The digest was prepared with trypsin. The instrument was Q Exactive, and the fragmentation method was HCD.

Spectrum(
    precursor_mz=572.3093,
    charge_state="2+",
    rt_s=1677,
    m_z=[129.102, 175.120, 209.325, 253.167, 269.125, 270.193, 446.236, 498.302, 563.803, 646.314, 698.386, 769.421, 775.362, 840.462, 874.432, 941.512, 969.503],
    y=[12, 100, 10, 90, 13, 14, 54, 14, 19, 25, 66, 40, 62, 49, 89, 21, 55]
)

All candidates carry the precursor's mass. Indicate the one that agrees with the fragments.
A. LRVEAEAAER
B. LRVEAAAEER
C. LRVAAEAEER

Option A: LRVEAEAAER. b and y ions that find a matching peak: 11 for A, 8 for B and 6 for C.

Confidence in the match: 99%
Peak annotations: {"175.120": "y1 +R", "446.236": "y4 +AAE", "646.314": "y6 +AE", "775.362": "y7 +E", "874.432": "y8 +V", "270.193": "b2 +LR", "498.302": "b4 +VE", "698.386": "b6 +AE", "769.421": "b7 +A", "840.462": "b8 +A", "969.503": "b9 +E", "253.167": "b2-NH3", "941.512": "a9", "563.803": "precursor-NH3 2+"}